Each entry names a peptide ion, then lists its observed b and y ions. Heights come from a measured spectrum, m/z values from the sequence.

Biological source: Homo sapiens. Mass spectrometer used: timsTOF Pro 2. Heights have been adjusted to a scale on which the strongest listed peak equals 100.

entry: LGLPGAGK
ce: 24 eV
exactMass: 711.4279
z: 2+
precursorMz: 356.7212
ms2:
  204.134: 44  # y2
  275.171: 15  # y3
  284.197: 18  # b3
  332.193: 36  # y4
  429.246: 100  # y5
  542.330: 16  # y6
  599.351: 74  # y7

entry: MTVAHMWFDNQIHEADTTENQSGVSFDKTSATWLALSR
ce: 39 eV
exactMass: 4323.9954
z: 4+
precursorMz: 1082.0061
ms2:
  446.272: 15  # y4
  540.260: 44  # b5
  617.351: 53  # y11^2
  671.300: 76  # b6
  917.520: 29  # y8
  963.917: 44  # b16^2
  1105.600: 15  # y10
  1149.572: 69  # y21^2
  1257.609: 100  # y23^2
  1293.128: 16  # y24^2
  1426.178: 47  # y26^2

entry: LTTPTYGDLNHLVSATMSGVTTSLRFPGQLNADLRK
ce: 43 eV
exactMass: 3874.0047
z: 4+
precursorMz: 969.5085
ms2:
  416.298: 100  # y3
  707.899: 18  # y12^2
  908.451: 17  # b17^2
  909.005: 18  # y16^2
  958.539: 60  # y17^2
  987.050: 68  # y18^2
  1030.566: 34  # y19^2
  1146.610: 57  # y21^2
  1225.645: 78  # y23^2
  1275.179: 69  # y24^2

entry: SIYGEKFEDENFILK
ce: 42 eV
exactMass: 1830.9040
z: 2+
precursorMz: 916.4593
ms2:
  260.197: 82  # y2
  373.281: 85  # y3
  520.349: 16  # y4
  550.251: 31  # b5
  634.392: 15  # y5
  678.346: 15  # b6
  763.435: 100  # y6
  825.414: 65  # b7
  878.462: 15  # y7
  954.457: 74  # b8
  1007.504: 15  # y8
  1069.484: 32  # b9
  1154.573: 75  # y9
  1198.526: 16  # b10
  1282.668: 16  # y10
  1312.569: 46  # b11
  1411.710: 60  # y11
  1459.638: 18  # b12
  1468.732: 31  # y12